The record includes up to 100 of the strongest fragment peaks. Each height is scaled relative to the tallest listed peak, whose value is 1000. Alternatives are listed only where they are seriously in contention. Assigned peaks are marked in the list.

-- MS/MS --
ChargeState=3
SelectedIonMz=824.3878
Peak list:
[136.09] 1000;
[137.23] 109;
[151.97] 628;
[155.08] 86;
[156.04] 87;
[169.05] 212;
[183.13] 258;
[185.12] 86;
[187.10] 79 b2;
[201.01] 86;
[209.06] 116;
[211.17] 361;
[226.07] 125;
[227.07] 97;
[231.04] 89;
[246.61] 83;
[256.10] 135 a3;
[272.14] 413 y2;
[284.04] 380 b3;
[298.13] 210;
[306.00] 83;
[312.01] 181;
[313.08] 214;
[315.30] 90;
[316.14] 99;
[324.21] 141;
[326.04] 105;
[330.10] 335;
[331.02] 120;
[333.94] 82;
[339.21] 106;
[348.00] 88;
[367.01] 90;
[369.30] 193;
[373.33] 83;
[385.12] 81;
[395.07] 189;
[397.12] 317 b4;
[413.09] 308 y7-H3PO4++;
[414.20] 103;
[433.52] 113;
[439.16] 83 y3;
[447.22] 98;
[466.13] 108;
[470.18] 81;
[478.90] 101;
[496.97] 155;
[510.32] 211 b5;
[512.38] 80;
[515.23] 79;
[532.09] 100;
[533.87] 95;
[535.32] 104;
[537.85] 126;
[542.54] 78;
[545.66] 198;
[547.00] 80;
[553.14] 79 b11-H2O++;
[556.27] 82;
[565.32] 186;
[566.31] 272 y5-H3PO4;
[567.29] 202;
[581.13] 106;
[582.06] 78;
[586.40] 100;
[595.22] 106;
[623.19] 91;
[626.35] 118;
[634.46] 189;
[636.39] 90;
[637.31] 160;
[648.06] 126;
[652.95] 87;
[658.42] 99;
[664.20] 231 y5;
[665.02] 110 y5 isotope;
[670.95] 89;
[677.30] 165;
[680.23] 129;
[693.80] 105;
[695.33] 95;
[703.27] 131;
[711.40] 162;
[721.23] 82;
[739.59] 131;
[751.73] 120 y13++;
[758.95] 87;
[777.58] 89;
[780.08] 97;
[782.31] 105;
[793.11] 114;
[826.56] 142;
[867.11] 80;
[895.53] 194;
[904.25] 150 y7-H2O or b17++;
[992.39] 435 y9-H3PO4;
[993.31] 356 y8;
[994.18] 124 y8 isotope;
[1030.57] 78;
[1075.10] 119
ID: ADPLILQAFPGEEPAEEPQS[+79.9663]PR (99%)
Modifications: phosphorylation on S20
Elemental formula: C106H164N27O39P
Share of listed intensity explained: 25%
Bonds covered: 9 of 21
Protein: Rho GTPase-activating protein 11A (Arhgap11a, Q80Y19)
Taxon: Mus musculus
Precursor neutral mass: 2470.142 Da

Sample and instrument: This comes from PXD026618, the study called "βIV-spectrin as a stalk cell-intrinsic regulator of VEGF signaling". The origin of the sample is Mus musculus. The sample: material: endothelial cells; extract: phosphopeptide enrichment, TiO2. Note that the instrument was Orbitrap Fusion Lumos. Expect fragment mass errors of up to 0.5 m/z.